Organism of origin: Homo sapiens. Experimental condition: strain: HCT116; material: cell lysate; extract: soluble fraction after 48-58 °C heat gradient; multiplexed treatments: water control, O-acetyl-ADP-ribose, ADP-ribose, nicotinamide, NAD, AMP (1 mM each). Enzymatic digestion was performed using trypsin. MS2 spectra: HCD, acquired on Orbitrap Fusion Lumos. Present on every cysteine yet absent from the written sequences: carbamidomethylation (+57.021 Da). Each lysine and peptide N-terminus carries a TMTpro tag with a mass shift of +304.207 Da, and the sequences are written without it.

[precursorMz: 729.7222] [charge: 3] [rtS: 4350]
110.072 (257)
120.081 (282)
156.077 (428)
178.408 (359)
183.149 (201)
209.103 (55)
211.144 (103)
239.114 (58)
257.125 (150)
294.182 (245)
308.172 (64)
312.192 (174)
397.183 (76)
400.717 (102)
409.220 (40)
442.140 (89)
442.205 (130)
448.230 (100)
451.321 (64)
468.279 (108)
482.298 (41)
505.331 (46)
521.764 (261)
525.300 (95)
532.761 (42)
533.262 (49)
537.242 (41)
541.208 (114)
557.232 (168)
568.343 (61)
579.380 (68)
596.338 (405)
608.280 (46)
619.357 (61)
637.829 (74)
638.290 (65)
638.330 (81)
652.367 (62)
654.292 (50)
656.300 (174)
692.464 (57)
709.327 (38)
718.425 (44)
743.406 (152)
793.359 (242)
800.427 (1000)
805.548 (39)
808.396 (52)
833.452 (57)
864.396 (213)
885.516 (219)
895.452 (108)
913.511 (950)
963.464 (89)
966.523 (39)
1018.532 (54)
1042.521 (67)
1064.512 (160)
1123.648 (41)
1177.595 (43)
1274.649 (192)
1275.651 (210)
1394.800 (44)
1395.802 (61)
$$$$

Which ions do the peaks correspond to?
{"y1+": 156.077, "y2+": 257.125, "y4+": 442.205, "y5+": 557.232, "y6+": 656.300, "y7+": 793.359, "y7++": 397.183, "y8+": 864.396, "y9+": 963.464, "y10+": 1064.512, "y10++": 532.761, "y11+": 1177.595, "y12+": 1274.649, "y12++": 637.829, "b1+": 468.279, "b2+": 525.300, "b3+": 596.338, "b4+": 743.406, "b5+": 800.427, "b6+": 913.511, "b8+": 1123.648, "b11+": 1394.800, "y2-H2O+": 239.114, "y6-H2O+": 638.290, "a3+": 568.343, "a6+": 885.516, "int. LP-CO": 183.149, "int. AH": 209.103, "int. LP": 211.144, "int. PIT-H2O": 294.182, "int. VAH": 308.172, "int. PIT": 312.192, "int. TVAH": 409.220, "int. PITVA": 482.298, "int. PITVAH": 619.357, "H immonium": 110.072, "F immonium": 120.081, "y10++ isotope": 533.262, "y12++ isotope": 638.330, "y12+ isotope": 1275.651, "b11+ isotope": 1395.802}

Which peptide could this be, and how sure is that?
1. YGAFGLPITVAHVDGQTH: 99%

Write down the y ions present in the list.
y1, y2, y4, y5, y6, y7, y8, y9, y10, y11 and y12.

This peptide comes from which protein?
Glutathione S-transferase kappa 1 (GSTK1, Q9Y2Q3), residues 178 to 195.

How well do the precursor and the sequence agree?
+0.1 ppm, based on a calculated m/z of 729.7221.

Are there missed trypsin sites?
No.